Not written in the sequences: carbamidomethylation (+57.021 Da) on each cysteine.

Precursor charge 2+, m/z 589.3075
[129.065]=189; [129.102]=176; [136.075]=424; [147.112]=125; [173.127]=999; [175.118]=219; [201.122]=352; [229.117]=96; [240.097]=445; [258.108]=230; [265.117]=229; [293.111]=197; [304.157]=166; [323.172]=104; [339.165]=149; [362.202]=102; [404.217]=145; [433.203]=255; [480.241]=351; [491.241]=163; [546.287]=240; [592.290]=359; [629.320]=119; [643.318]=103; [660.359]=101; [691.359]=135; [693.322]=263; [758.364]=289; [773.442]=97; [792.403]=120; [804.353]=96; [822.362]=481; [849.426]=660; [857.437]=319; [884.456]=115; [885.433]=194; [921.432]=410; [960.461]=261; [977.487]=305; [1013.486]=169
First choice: SIQGTVTSGAEK
P(correct): 99%
Intensity explained: 53%; Bonds covered: 7 of 11; Source protein: Oxidation resistance protein 1 (lmd-3, H2L003); Position in protein: 361-372; Neutral mass: 1176.600 Da
Identified fragments:
| m/z | ion |
|---|---|
| 129.07 | int GA |
| 129.10 | y1-H2O |
| 147.11 | y1 |
| 173.13 | a2 |
| 201.12 | b2 |
| 240.10 | int GAE-H2O |
| 258.11 | int GAE |
| 480.24 | y10-H2O^2+ |
| 491.24 | y5 |
| 592.29 | y6 |
| 691.36 | y7 |
| 792.40 | y8 |
| 849.43 | y9 |
| 885.43 | b10-NH3 |
| 960.46 | y10-NH3 |
| 977.49 | y10 |
| 1013.49 | b11-H2O |

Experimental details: The biological source of the sample is Caenorhabditis elegans. Conditions of this sample: material: embryos; treatment: heat stress (26 °C); extract: GFP-Trap immunoprecipitation. The digest was prepared with trypsin. Measured on Orbitrap Exploris 480 (HCD).